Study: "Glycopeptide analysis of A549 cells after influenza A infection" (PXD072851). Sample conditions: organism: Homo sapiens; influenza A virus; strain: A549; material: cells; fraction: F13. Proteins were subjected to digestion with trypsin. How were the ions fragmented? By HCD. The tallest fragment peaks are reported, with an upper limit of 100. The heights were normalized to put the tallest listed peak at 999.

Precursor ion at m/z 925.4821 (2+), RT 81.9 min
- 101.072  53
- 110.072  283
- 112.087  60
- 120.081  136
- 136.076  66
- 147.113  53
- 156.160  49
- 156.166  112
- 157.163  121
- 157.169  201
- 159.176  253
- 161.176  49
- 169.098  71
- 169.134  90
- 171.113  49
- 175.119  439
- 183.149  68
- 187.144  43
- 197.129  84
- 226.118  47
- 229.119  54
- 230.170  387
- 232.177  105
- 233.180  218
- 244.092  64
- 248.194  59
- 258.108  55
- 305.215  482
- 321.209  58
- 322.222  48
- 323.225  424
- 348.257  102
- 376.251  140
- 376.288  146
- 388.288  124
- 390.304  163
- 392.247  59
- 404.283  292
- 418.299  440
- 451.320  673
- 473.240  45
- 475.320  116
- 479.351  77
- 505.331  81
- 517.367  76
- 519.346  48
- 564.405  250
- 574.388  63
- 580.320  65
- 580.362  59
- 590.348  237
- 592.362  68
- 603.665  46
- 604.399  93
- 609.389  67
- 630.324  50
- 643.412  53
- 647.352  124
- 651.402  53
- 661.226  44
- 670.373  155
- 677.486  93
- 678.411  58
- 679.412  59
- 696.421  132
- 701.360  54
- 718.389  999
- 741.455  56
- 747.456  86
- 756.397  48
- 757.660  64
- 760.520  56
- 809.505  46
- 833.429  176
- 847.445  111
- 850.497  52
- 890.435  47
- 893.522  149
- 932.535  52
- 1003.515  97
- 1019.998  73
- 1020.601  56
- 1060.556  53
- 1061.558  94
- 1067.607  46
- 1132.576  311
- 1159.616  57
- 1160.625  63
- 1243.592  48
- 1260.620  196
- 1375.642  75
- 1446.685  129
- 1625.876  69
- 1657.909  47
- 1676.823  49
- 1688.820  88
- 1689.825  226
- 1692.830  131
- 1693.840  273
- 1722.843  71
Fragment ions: 101.072 immonium Q, 112.087 immonium R-NH3, 120.081 immonium F, 175.119 y1, 244.092 internal GDA, 305.215 cleaved tag, 376.288 a1, 404.283 b1, 473.240 internal PFLD, 475.320 b2, 590.348 b3, 630.324 y5-NH3, 647.352 y5, 701.360 y6-NH3, 718.389 y6, 847.445 b5, 890.435 y8, 1003.515 y9, 1132.576 b8, 1243.592 y11-NH3, 1260.620 y11, 1375.642 y12, 1446.685 y13
ID: (+304.21)-VADQELGDAPFLDR
Chance of being right: 99%
Mods: a TMTpro tag on the N-terminus; Monoisotopic mass: 1848.9542 Da; Error: -2.5 ppm; Backbone bonds with an ion: 8 of 13; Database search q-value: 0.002; Protein's organism: Influenza A; Neutral mass: 1848.950 Da; Stretches of unproven order: Q4-E5, G7-D8, P10-D13